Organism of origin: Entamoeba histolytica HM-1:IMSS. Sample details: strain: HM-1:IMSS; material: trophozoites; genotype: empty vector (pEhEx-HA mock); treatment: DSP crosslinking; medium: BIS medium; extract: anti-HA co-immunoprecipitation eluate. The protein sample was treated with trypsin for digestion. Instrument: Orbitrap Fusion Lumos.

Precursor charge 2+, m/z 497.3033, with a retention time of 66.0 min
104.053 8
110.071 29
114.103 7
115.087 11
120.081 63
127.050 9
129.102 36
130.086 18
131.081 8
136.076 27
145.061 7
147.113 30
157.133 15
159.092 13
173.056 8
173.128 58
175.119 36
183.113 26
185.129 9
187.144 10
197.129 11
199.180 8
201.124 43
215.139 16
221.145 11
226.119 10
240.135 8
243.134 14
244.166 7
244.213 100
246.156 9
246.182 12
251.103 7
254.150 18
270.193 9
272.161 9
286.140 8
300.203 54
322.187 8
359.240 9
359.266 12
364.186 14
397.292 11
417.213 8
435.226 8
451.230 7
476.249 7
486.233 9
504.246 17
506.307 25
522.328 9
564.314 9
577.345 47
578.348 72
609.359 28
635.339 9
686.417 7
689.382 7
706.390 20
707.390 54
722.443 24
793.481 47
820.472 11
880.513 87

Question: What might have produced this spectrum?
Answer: ISALSYLVK (confidence 0.99)

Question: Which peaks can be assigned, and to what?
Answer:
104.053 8 n/a
110.071 29 n/a
114.103 7 n/a
115.087 11 n/a
120.081 63 n/a
127.050 9 n/a
129.102 36 y1-18
130.086 18 y1-17
131.081 8 n/a
136.076 27 imm(Y)
145.061 7 n/a
147.113 30 y1
157.133 15 n/a
159.092 13 n/a
173.056 8 n/a
173.128 58 a2
175.119 36 n/a
183.113 26 b2-18
185.129 9 n/a
187.144 10 n/a
197.129 11 n/a
199.180 8 n/a
201.124 43 b2
215.139 16 n/a
221.145 11 n/a
226.119 10 n/a
240.135 8 n/a
243.134 14 n/a
244.166 7 a3
244.213 100 n/a
246.156 9 n/a
246.182 12 y2
251.103 7 n/a
254.150 18 b3-18
270.193 9 n/a
272.161 9 b3
286.140 8 n/a
300.203 54 n/a
322.187 8 n/a
359.240 9 n/a
359.266 12 y3
364.186 14 int(LSY)
397.292 11 n/a
417.213 8 n/a
435.226 8 int(ALSY)
451.230 7 n/a
476.249 7 n/a
486.233 9 n/a
504.246 17 n/a
506.307 25 n/a
522.328 9 y4
564.314 9 n/a
577.345 47 n/a
578.348 72 n/a
609.359 28 y5
635.339 9 b6
686.417 7 n/a
689.382 7 n/a
706.390 20 n/a
707.390 54 n/a
722.443 24 y6
793.481 47 y7
820.472 11 n/a
880.513 87 y8
Apparently also in the isolation window: GDLEAFLAR, 2+, precursor 496.26. Ions: 173.056 is b2 | 175.119 is y1 | 246.156 is y2 | 286.140 is b3 | 359.240 is y3 | 506.307 is y4 | 577.345 is y5 | 706.390 is y6